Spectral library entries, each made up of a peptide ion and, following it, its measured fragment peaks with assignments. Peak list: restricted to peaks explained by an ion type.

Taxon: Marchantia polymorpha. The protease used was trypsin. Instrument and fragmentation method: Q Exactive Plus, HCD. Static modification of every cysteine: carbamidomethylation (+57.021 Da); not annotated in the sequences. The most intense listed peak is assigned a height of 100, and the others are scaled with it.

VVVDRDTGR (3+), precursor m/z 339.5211
112.087	5	imm. R-NH3
158.092	7	y1-NH3
171.149	42	a2
175.119	24	y1
199.143	8	b2
232.140	3	y2
302.661	22	y5^2
333.187	16	y3
360.174	6	y6^2
400.702	3	y7-H2O^2
409.708	100	y7^2
448.215	5	y4
459.242	69	y8^2
486.229	6	int VDRD
587.286	3	y5-NH3
702.308	9	y6-NH3
801.382	3	y7-NH3
Estimated confidence: 0.99

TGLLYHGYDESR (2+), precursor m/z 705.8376
110.071	33	imm. H
136.075	26	imm. Y
159.076	25	b2
175.118	42	y1
262.149	34	y2
272.159	93	b3
284.197	23	int GLL
385.245	27	b4
391.190	29	y3
432.183	48	y7^2
513.716	32	y8^2
570.261	34	y9^2
697.328	30	parent-NH3^2
726.295	81	y6
863.355	100	y7
1026.419	51	y8
Estimated confidence: 0.99

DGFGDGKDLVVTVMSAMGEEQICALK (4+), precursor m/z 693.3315
102.055	36	imm. E
104.052	73	imm. M
120.080	68	imm. F
129.101	18	y1-H2O
130.085	19	y1-NH3
147.112	54	y1
159.075	16	int SA
173.127	28	int VT-CO
183.111	23	int VT-H2O
187.070	28	int GE
201.122	40	int VT
260.195	22	y2
272.104	22	int MSA-H2O
290.115	26	int MSA
320.121	15	b3
331.231	24	y3
345.157	20	int ICA
491.261	79	y4
502.733	17	b10^2
589.779	16	y10^2
593.787	83	b12-H2O^2
602.793	40	b12^2
604.346	52	y5
643.320	55	b13-H2O^2
732.400	41	y6
792.305	19	b8
861.444	59	y7
905.388	64	b9
990.484	23	y8
1004.460	85	b10
1047.506	100	y9
1103.530	30	b11
1178.543	33	y10
1186.565	29	b12-H2O
1204.572	13	b12
1249.582	14	y11
1336.605	17	y12
Estimated confidence: 0.99

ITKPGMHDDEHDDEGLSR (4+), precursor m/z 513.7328
110.071	30	imm. H
155.081	11	int PG
175.118	23	y1
187.144	23	a2
212.139	10	int TK-H2O
215.139	14	b2
230.149	20	int TK
432.256	19	y4
464.706	13	y8^2
520.225	12	y9-H2O^2
529.231	10	y9^2
538.208	13	y14^3
561.303	25	y5
570.564	84	y15^3
613.261	29	y16^3
644.257	11	y11^2
646.943	9	y17^3
653.233	9	int PGMHDD
676.323	23	y6
712.778	19	y12^2
791.351	22	y7
806.816	22	y14^2
846.334	11	y15-H2O^2
855.343	100	y15^2
Estimated confidence: 0.99

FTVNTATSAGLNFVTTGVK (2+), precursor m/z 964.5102
120.081	24	imm. F
129.102	10	y1-H2O
147.112	17	y1
201.123	10	int TV
214.118	14	int VN
216.097	31	int NT
221.128	23	a2
231.112	42	b2-H2O
249.122	38	b2
297.154	14	int TVN-H2O
303.202	15	y3
315.165	23	int TVN
330.180	34	b3-H2O
359.191	10	int VTTG
404.249	20	y4
462.234	13	b4
505.296	48	y5
545.270	14	b5-H2O
563.281	13	b5
604.365	17	y6
616.308	17	b6-H2O
751.435	13	y7
865.474	31	y8
978.560	16	y9
1035.580	82	y10
1106.618	53	y11
1193.649	70	y12
1294.697	100	y13
1365.735	53	y14
1466.785	23	y15
1563.795	8	y16-NH3
1580.824	23	y16
Estimated confidence: 0.99